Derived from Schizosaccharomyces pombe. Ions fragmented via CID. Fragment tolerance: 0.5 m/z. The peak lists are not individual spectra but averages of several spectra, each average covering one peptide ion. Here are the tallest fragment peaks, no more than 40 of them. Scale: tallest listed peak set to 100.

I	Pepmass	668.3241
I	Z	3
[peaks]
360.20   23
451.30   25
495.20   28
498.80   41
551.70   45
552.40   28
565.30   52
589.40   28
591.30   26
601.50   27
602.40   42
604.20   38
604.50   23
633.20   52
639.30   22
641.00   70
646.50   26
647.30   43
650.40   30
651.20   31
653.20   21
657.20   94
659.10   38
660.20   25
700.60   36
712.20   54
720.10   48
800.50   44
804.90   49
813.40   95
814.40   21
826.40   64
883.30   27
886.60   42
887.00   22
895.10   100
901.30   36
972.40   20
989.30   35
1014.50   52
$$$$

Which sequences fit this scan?
1) LTYPEPVTLYNFNEM[+15.9949]R (secure)

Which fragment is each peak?
360.20  b3-H2O
451.30  b8^2 or y3
495.20  y7^2
498.80  b9-H2O^2
551.70  y8^2
565.30  y4
589.40  b10^2
602.40  y9^2
604.20  b5
646.50  b11^2
700.60  y11^2
712.20  y5
720.10  b12^2
800.50  b7
813.40  y13^2
826.40  y6
883.30  b8-H2O
895.10  y14^2
901.30  b8
972.40  y7-NH3
989.30  y7
1014.50  b9

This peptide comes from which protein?
DNA-directed RNA polymerase I subunit rpa1 (rpa1, P15398), residues 513 to 528.

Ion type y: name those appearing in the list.
y4, y5, y6, y7, y8, y9, y11, y13 and y14.

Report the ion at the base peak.
m/z 895.10 is due to y14^2, that is, the last 14 residues (YPEPVTLYNFNEMR), charge 2+.

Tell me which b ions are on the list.
b5, b7, b8, b9, b10, b11 and b12.